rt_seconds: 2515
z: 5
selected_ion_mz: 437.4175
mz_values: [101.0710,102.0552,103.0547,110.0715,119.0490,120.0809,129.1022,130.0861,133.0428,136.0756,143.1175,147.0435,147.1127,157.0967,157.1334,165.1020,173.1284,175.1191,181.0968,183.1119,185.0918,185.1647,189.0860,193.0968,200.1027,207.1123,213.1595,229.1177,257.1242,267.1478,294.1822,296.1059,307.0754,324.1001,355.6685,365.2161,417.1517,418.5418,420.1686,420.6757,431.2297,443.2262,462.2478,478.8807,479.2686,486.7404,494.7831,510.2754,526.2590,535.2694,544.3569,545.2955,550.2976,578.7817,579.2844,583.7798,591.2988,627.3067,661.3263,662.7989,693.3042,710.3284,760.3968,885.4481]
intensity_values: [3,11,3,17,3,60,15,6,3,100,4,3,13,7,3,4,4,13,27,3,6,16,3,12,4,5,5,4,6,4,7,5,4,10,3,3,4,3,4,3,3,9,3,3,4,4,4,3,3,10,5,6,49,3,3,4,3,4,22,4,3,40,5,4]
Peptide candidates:
1. AQSVSLEGSAPSPSPTHTHHR [0.90]
Chemical formula: C91H143N31O32
Mass error: -0.2 ppm
Matched intensity: 15%
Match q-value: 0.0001
Taxon: Mus musculus
Precursor neutral mass: 2182.051 Da
Order not shown by the fragments: A1-Q2, S3-A10, P15-H20
Peak assignments: imm(Q) (101.0710), imm(E) (102.0552), imm(H) (110.0715), y1 (175.1191), b2 (200.1027), y11^3 (418.5418), y7^2 (443.2262), y8^2 (486.7404), y9-H2O^2 (526.2590), y9^2 (535.2694), y10^2 (578.7817), y10^2 iso1 (579.2844), y11^2 (627.3067), y7 (885.4481)

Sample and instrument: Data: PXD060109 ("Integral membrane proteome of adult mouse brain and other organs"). Sample source (organism): Mus musculus. Label-free quantitative proteomics of integral membrane fractions from brain and other organs of adult wild-type mice, used to compare the abundance of calcium transport systems (PMCA, NCX, SERCA) across tissues. There is one run per tissue. Recorded for this sample: genotype: wild type; material: spleen; extract: integral membrane fraction (carbonate-extracted); time: adult. Proteolysis: trypsin.